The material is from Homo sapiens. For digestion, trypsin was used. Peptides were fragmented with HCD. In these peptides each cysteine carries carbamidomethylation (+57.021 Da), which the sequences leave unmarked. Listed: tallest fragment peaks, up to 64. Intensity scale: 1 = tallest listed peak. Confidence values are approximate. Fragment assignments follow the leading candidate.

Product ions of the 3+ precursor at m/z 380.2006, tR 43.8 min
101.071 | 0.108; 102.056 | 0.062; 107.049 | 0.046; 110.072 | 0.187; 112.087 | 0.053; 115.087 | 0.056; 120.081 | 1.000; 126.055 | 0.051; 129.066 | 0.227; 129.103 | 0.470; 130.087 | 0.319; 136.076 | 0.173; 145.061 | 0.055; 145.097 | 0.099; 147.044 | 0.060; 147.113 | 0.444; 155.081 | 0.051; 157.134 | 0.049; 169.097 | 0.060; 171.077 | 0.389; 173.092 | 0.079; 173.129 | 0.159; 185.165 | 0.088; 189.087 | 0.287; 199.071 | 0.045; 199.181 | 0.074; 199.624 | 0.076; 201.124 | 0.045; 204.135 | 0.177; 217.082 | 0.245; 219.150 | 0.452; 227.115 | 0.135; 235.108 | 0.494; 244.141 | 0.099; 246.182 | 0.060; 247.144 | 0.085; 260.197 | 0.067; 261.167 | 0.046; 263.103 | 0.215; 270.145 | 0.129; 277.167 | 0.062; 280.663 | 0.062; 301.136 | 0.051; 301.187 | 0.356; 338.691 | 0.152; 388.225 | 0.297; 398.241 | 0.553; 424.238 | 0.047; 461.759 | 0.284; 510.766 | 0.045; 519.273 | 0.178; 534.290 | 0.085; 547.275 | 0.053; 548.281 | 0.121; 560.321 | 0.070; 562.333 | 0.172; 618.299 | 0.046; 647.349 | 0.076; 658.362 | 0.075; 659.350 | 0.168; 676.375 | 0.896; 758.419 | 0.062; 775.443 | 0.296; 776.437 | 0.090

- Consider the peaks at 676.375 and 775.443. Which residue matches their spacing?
  Observed difference: 99.068. Matching residue: valine (V). Residue mass: 99.068.

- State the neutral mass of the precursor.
  With 1.00728 as the proton mass, (m/z − 1.00728) × 3 = 1137.580 Da.

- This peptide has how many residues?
  Residue count: 10.

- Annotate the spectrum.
  147.113 y1+ +K; 562.333 y5+; 676.375 y6+ +N; 338.691 y6++; 775.443 y7+ +V; 388.225 y7++; 461.759 y8++ +F; 519.273 y9++ +D; 217.082 b2+ +TD; 129.103 y1-H2O+; 130.087 y1-NH3+; 201.124 y2-NH3+; 301.187 y3-H2O+; 658.362 y6-H2O+; 659.350 y6-NH3+; 758.419 y7-NH3+; 199.071 b2-H2O+; 189.087 a2+; 145.097 internal TA-CO; 155.081 internal TA-H2O; 173.092 internal TA; 219.150 internal FV-CO; 235.108 internal DF-CO; 244.141 internal SR; 247.144 internal FV; 263.103 internal DF; 112.087 imm. R-NH3; 120.081 imm. F

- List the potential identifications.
  TDFVNSRTAK
Assignment confidence: 99%